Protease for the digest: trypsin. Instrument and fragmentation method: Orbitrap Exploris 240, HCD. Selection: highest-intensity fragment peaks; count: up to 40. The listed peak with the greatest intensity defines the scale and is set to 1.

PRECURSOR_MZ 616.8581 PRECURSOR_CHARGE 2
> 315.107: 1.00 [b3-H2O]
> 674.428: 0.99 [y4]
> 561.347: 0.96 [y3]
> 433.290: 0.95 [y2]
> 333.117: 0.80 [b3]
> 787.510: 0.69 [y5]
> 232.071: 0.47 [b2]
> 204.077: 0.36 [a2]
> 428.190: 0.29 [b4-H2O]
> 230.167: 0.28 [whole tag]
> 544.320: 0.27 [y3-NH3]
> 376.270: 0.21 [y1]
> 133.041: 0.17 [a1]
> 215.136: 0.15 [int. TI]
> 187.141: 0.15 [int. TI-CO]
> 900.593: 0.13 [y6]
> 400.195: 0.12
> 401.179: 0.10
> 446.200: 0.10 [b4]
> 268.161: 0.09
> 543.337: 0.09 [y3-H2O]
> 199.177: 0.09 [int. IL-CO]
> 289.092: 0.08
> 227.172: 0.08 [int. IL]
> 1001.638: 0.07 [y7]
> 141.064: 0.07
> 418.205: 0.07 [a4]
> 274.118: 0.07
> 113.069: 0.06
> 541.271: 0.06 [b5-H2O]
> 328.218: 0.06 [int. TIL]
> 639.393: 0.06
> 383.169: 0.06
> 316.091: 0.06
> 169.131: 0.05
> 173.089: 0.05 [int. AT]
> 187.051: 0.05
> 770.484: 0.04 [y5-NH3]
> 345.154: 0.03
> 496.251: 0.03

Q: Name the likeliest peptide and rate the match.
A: C(cam)ATILLQGK(tmt) (99%)

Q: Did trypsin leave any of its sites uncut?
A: It has none.